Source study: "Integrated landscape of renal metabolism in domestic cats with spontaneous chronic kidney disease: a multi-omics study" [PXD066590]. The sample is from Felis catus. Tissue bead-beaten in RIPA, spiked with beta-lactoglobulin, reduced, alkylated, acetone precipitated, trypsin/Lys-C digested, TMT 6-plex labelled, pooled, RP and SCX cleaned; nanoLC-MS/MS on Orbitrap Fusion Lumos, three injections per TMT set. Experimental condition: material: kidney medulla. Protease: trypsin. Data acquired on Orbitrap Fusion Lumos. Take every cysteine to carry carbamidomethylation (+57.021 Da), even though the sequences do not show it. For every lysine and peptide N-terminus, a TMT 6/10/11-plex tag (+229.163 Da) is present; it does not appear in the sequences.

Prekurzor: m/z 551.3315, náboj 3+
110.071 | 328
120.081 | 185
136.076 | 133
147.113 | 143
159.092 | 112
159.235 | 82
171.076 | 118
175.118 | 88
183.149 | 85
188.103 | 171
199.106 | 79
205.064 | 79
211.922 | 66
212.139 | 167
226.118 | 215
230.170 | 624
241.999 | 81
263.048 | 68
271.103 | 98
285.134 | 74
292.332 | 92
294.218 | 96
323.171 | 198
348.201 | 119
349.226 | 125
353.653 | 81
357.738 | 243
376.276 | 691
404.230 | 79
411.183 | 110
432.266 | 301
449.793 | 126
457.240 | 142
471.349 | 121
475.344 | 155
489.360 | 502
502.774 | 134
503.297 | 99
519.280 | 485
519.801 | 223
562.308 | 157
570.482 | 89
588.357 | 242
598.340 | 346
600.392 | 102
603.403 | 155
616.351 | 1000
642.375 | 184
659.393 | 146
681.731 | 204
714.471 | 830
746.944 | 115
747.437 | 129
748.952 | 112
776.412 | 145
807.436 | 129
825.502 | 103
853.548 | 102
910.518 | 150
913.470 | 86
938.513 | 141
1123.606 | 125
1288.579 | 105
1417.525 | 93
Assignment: TTPSPPQPQIK
Certainty: 99%
Alternatives: none in contention
Elemental formula: C69[13C]8H128N16[15N]2O21
Explained intensity: 47%
Measured neutral mass: 1650.973 Da
Residues the ladder does not order: T1-T2, P3-S4, P5-Q7, P8-Q9
Peak labels: 616.35 -> b_4; 714.47 -> y_4; 376.28 -> y_1; 230.17 -> whole tag; 489.36 -> y_2; 598.34 -> b_4-H2O; 432.27 -> b_2; 357.74 -> y_4^2+; 588.36 -> a_4; 323.17 -> int. PPQ; 910.52 -> a_7; 938.51 -> b_7; 349.23 -> y_4-NH3^2+; 471.35 -> y_2-H2O; 825.50 -> y_5-NH3; 600.39 -> y_3-NH3